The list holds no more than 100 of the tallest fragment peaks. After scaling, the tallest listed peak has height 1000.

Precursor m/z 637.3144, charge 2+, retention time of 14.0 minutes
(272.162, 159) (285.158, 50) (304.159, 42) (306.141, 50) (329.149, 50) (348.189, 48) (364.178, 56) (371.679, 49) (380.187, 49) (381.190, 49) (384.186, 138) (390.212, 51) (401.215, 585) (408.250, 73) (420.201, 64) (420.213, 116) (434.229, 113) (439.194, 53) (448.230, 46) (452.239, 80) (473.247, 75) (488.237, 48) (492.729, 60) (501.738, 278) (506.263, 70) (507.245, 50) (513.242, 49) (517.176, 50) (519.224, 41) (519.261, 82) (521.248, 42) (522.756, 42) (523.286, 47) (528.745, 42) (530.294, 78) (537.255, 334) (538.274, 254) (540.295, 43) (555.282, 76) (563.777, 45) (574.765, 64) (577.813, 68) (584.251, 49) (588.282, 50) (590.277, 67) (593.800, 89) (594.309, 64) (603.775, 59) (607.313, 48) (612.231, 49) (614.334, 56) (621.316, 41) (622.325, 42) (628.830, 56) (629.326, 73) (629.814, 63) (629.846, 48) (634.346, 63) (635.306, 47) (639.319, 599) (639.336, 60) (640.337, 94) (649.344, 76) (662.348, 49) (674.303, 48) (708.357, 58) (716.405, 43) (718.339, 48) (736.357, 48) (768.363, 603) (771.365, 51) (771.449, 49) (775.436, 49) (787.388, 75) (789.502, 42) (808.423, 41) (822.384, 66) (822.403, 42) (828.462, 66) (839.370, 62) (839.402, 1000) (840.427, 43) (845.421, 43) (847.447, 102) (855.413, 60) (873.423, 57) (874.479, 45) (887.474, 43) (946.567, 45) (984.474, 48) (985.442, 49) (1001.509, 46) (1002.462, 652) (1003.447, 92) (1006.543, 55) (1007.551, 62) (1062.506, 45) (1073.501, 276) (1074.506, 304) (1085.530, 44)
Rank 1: SLAYAETHPER
Assignment confidence: almost certain, 99%
Runners-up: -
Chemical formula: C55H84N16O19
Mass error: +3.4 ppm
Share of listed intensity explained: 61%
Bond coverage: 9 of 10
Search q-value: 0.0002
Precursor neutral mass: 1272.614 Da
Residues the ladder does not order: E10-R11
Annotation:
b3	272.16
y2	304.16
y3-NH3	384.19
y3	401.22
y7++	420.20
int AETH	439.19
y8-H2O++	492.73
y8++	501.74
b5	506.26
y4-NH3	521.25
y9-NH3++	528.75
y9++	537.26
y4	538.27
y10++	593.80
a6	607.31
y5-H2O	621.32
b6	635.31
y5	639.32
a7	708.36
b7-H2O	718.34
b7	736.36
y6	768.36
y7-NH3	822.38
y7	839.40
a8	845.42
b8-H2O	855.41
b8	873.42
y8-NH3	985.44
y8	1002.46
y9	1073.50
y9 iso1	1074.51

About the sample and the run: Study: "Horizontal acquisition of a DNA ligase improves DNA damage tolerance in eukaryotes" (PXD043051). The material is from Adineta vaga. Sample conditions: material: whole animal soluble protein extract. enzyme=trypsin. Instrument = timsTOF Pro.